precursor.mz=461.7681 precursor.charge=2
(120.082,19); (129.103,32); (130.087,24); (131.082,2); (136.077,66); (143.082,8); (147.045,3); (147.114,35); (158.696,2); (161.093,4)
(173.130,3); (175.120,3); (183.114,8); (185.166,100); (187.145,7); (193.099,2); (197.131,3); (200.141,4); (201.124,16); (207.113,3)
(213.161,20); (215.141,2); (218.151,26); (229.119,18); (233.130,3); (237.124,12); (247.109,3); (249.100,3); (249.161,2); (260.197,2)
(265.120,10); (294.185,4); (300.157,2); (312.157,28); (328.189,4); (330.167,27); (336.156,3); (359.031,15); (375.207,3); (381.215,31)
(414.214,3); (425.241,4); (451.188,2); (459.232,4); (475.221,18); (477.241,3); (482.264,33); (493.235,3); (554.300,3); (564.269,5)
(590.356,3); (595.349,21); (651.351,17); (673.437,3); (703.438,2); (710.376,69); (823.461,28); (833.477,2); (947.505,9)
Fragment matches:
y(1) +K: 147.114
y(2) +A: 218.151
y(3) +Y: 381.215
y(4) +T: 482.264
y(5) +I: 595.349
y(6) +D: 710.376
y(7) +L: 823.461
b(2) +VL: 213.161
b(3) +D: 328.189
y(1)-H2O: 129.103
y(1)-NH3: 130.087
y(2)-H2O: 200.141
y(2)-NH3: 201.124
a(2): 185.166
internal-IT-CO: 187.145
internal-IT-H2O: 197.131
internal-IT: 215.141
internal-LD: 229.119
internal-TY-CO: 237.124
internal-TY-H2O: 247.109
internal-TY: 265.120
internal-DIT-H2O: 312.157
internal-DIT: 330.167
internal-TYA: 336.156
internal-DITY: 493.235
Imm-Y: 136.077
Proposed peptides:
#1 VLDITYAK | firm, 99%
Elemental formula: C43H71N9O13
Monoisotopic mass: 921.5171 Da
Precursor error: +4.9 ppm

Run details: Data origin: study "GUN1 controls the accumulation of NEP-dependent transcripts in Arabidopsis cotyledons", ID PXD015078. This one is from Arabidopsis thaliana. Conditions of this sample: strain: Col-0; genotype: wild type; material: seedlings (cotyledons); treatment: none (no lincomycin); time: 6 days after sowing; extract: soluble protein fraction. Proteins were cut into peptides with trypsin. The mass spectrometer used for acquisition was Q Exactive.